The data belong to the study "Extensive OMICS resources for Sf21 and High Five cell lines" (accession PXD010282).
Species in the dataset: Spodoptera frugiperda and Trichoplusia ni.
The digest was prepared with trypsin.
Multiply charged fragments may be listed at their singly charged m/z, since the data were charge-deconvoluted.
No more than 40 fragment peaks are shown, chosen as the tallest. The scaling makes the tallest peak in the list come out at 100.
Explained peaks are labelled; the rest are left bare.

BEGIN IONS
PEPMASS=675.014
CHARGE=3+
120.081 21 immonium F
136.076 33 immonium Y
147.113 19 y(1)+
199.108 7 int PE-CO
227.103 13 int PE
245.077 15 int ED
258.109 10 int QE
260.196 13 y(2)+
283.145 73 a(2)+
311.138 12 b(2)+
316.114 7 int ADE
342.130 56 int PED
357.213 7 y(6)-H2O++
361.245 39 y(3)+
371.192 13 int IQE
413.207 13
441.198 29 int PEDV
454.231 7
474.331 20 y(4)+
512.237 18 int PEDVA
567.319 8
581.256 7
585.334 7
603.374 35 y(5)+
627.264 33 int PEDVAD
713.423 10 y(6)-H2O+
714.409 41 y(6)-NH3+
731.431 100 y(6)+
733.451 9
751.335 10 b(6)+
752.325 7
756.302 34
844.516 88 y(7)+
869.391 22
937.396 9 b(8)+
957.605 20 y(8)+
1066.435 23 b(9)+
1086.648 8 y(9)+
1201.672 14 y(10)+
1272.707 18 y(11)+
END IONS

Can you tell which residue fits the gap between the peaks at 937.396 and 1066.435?
A gap of 129.039 fits glutamate (E), residue mass 129.043.

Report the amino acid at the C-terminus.
K = lysine.

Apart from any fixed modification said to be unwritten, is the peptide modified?
Negative.

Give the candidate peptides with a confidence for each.
FYPEDVADELIQEITLK
Est. probability: 99%
Alternative assignments: none

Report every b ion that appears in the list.
b2, b6, b8 and b9.

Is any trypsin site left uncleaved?
Missed sites: 0.

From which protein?
Moesin/ezrin/radixin homolog 1 (LOC118268601, A0A9R0EC60, Spodoptera frugiperda), residues 102 to 118 (not unique: other genes encoding it, 4).